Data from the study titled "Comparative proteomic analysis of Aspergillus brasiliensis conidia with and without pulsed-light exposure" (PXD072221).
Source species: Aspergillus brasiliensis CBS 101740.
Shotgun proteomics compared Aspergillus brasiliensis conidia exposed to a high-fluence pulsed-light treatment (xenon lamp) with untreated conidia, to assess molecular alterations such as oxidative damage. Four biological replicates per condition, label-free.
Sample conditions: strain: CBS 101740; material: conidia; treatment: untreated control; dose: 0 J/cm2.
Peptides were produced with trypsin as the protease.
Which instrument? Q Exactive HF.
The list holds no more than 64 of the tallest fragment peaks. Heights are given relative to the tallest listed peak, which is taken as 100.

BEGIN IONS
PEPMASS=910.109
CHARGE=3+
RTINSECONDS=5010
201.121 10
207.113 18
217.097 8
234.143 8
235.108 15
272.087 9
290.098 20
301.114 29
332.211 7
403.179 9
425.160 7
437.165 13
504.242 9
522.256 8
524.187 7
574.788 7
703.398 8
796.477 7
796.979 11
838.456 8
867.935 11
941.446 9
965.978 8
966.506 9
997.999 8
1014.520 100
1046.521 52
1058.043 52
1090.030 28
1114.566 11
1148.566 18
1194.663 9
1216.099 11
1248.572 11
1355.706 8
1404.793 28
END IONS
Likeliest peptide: FSSDLSPLM[Oxidation]SSLALDYAYC[Carbamidomethyl]IFRR - probable, 90%
Modified residues: oxidation on M9 and carbamidomethylation on C19
Molecular formula: C122H186N30O37S2
Monoisotopic mass: 2727.3037 Da
Matched intensity: 64%
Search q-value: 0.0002
Stretches of unproven order: F1-S2, S3-D4, S10-D15, Y16-R23
Assignments: 1148.57 y8 | 574.79 y8²⁺ | 867.94 y14²⁺ | 941.45 y15²⁺ | 998.00 y16²⁺ | 1046.52 y17²⁺ | 1090.03 y18²⁺ | 235.11 b2 | 437.17 b4 | 1014.52 y17-CH4SO²⁺ | 1058.04 y18-CH4SO²⁺ | 217.10 b2-H2O | 207.11 a2 | 272.09 int SSD-H2O | 290.10 int SSD | 403.18 int SSDL